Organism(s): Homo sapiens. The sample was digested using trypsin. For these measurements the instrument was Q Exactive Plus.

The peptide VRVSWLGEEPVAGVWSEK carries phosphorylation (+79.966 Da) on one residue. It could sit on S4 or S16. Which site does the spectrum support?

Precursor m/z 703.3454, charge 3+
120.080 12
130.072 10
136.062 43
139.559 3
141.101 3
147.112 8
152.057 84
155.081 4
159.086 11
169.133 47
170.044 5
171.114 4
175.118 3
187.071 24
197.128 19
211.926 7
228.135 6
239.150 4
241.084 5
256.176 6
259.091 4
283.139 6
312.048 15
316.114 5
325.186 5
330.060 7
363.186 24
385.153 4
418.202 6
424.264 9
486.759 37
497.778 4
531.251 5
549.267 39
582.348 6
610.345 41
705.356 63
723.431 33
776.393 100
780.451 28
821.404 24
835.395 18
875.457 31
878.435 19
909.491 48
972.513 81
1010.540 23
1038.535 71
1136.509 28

Site: S4. Peptide: VRVS[Phospho]WLGEEPVAGVWSEK. Take y6 at 705.356, y7 at 776.393 and y9 at 972.513: this evidence fits S4 and not S16.

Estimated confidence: 0.99
Annotated peaks: 147.112 [y1], 363.186 [y3], 549.267 [y4], 705.356 [y6], 776.393 [y7], 875.457 [y8], 972.513 [y9], 486.759 [y9^2], 256.176 [b2], 821.404 [b6], 878.435 [b7], 1136.509 [b9], 531.251 [y4-18], 239.150 [b2-17], 120.080 [b2-17^2], 424.264 [b4-98], 610.345 [b5-98], 723.431 [b6-98], 780.451 [b7-98], 909.491 [b8-98], 1038.535 [b9-98], 169.133 [internal PV-28], 171.114 [internal LG], 187.071 [internal GE], 197.128 [internal PV], 228.135 [internal VAG], 259.091 [internal EE], 316.114 [internal GEE], 325.186 [internal PVAG]